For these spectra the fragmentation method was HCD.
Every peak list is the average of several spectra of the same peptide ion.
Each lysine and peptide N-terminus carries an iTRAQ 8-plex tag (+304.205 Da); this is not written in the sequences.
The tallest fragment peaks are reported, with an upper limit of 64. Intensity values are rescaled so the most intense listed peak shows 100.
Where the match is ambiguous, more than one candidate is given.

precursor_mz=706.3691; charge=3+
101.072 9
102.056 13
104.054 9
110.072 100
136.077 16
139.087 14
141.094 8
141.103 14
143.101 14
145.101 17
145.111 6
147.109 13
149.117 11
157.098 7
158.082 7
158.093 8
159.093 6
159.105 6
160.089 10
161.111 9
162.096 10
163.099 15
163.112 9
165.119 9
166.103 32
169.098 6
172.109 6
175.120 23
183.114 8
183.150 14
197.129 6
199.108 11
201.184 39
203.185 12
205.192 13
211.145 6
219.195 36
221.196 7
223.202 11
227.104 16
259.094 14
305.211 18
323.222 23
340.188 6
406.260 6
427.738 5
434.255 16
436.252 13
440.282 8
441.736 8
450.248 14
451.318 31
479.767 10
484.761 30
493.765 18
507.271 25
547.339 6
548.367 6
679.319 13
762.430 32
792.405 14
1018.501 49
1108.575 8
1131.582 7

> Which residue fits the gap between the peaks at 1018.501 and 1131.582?
The gap is 113.081, which matches leucine or isoleucine (L/I), residue mass 113.084.

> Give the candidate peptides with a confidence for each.
ELTNHSLPEIGDAFGGR
Certainty: confident, 99%
Also possible: none found

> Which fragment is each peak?
102.06: immonium E
110.07: immonium H
158.09: y1-NH3
175.12: y1
305.21: cleaved tag
340.19: internal-LPE
406.26: a1
434.26: b1
441.74: b5-NH3^2
450.25: b5^2
484.76: b6-H2O^2
493.77: b6^2
507.27: y5
547.34: b2
679.32: y7
762.43: b4
792.41: y8
1018.50: y10
1131.58: y11